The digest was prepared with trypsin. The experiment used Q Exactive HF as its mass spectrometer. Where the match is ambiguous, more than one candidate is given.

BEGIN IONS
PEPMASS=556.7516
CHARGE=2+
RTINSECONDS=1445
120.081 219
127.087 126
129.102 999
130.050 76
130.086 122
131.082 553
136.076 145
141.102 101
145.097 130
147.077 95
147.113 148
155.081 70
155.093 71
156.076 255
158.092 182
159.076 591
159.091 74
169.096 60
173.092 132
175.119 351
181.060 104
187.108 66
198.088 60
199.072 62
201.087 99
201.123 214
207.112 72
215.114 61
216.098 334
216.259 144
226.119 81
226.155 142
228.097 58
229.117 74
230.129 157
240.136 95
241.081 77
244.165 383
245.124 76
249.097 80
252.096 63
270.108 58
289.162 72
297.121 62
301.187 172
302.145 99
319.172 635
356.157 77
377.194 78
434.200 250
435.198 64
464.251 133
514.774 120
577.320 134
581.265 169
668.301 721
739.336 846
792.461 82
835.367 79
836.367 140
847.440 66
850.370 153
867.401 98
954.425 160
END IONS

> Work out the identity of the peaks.
175.119 -> y1 +R, 319.172 -> y3 +SG, 434.200 -> y4 +D, 581.265 -> y5 +F, 668.301 -> y6 +S, 739.336 -> y7 +A, 867.401 -> y8 +Q, 954.425 -> y9 +S, 159.076 -> b2 +SA, 158.092 -> y1-NH3, 215.114 -> y2-NH3, 302.145 -> y3-NH3, 850.370 -> y8-NH3, 228.097 -> b3-H2O, 356.157 -> b4-H2O, 131.082 -> a2, 198.088 -> int(SQ-H2O), 216.098 -> int(SQ), 120.081 -> immonium F

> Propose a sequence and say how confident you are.
SASQASFDSGR [0.99]

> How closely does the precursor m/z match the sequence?
With a calculated m/z of 556.7520, the error comes to -0.7 ppm.

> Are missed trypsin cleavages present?
None were missed.

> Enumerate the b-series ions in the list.
b2.

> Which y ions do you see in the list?
y1, y3, y4, y5, y6, y7, y8 and y9.